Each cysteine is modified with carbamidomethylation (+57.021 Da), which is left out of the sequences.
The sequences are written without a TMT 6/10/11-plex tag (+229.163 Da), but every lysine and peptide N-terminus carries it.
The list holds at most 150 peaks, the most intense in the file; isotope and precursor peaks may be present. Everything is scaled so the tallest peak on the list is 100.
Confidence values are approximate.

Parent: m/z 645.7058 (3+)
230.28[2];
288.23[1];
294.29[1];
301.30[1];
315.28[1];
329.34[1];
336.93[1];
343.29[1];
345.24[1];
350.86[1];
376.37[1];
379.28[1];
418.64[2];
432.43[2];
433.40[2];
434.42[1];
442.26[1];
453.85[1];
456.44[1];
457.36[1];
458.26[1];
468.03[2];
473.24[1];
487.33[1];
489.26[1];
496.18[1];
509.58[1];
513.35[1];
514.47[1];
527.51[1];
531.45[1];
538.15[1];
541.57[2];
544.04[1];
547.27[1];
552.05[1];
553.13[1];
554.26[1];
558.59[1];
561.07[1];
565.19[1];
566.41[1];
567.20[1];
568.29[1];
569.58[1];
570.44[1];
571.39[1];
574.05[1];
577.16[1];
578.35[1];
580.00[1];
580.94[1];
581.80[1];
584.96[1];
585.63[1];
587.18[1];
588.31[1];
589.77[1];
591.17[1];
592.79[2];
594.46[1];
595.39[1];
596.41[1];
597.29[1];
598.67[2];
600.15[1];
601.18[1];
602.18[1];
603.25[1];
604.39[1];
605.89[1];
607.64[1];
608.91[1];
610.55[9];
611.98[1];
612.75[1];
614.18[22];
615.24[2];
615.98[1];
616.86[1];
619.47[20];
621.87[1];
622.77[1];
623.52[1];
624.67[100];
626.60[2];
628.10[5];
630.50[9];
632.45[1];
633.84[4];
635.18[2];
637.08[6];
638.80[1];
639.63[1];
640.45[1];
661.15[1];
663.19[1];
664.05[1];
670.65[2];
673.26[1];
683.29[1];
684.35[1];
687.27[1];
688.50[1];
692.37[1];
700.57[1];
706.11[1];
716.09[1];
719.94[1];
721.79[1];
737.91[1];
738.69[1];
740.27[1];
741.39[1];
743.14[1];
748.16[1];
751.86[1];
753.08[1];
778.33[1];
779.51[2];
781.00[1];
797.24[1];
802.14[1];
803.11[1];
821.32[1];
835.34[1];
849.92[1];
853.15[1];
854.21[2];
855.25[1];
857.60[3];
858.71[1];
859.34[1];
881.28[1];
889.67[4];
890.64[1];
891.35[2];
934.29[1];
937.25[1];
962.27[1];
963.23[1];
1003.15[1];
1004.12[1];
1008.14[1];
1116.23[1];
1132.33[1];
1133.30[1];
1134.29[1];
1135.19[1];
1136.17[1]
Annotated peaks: 432.43 -> b3^2, 468.03 -> b4^2, 598.67 -> b7^2
Likeliest peptide: KIYAM(ox)GGGSYGK [probable, 90%]
Calculated monoisotopic mass: 1934.0904 Da | Share of listed intensity explained: 2% | Cleavages seen: 3 of 11 | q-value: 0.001 | Protein's organism: Homo sapiens | Residues the ladder does not order: K1-Y3, M5-G7, G8-K12

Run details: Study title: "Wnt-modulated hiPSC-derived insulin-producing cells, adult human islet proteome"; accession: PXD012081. Organism: Homo sapiens. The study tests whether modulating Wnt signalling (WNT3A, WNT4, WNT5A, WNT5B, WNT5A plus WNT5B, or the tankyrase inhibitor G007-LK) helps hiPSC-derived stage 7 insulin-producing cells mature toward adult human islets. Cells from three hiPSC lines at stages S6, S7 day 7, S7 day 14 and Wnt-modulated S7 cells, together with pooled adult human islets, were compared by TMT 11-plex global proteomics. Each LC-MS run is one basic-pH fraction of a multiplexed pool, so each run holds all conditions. Proteolysis: trypsin. Data were collected with CID fragmentation on Orbitrap Fusion. Fragment tolerance: 0.5 m/z.